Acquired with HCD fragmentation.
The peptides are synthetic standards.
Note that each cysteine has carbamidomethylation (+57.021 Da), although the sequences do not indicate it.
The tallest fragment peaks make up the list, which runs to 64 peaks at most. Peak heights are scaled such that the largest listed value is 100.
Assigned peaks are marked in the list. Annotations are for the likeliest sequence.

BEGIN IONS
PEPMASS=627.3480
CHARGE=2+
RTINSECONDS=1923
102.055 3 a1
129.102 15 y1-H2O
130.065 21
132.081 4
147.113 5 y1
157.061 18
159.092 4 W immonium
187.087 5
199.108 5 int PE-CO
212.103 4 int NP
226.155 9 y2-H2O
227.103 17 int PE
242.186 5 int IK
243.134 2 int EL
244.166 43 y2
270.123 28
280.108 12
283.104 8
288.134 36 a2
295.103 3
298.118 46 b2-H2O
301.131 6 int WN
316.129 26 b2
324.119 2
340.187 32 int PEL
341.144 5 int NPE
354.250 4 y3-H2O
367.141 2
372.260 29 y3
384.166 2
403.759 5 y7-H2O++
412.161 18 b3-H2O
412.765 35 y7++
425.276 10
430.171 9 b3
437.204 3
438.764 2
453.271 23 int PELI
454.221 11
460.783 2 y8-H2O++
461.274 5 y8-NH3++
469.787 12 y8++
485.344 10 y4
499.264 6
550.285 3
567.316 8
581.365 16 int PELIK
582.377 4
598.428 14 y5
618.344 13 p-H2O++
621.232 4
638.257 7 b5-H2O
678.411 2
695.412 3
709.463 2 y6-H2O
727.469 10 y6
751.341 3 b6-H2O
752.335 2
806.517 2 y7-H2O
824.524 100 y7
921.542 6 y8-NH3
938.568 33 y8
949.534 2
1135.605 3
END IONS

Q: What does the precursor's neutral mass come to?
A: The m/z less the proton mass (1.00728), all multiplied by 2, is 1252.681 Da.

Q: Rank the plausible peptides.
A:
1. EWNPELIKPK | confident